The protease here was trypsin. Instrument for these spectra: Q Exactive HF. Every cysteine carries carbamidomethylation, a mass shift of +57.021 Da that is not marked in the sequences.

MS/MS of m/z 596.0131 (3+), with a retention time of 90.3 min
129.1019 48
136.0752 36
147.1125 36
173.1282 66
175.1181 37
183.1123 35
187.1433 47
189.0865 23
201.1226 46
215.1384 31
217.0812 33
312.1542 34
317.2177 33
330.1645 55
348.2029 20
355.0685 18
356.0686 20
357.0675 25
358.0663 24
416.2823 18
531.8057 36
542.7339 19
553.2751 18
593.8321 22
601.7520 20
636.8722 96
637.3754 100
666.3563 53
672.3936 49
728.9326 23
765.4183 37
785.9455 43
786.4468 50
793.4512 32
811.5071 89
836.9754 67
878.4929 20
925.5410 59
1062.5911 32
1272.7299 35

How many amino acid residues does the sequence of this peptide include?
Residue count: 17.

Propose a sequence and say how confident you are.
ISELAPLHNPANIVGIK
ID confidence: secure, 99%
Alternatives: none in contention

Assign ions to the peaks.
- y1-H2O, 129.1019
- y1, 147.1125
- a2, 173.1282
- b2-H2O, 183.1123
- internal SE-CO, 189.0865
- b2, 201.1226
- internal SE, 217.0812
- b3-H2O, 312.1542
- y3, 317.2177
- b3, 330.1645
- internal PLH, 348.2029
- y4, 416.2823
- y10^2, 531.8057
- y12^2, 636.8722
- y12^2 13C, 637.3754
- y13^2, 672.3936
- y14^2, 728.9326
- y15^2, 793.4512
- y8, 811.5071
- y16^2, 836.9754
- y9, 925.5410
- y10, 1062.5911
- y12, 1272.7299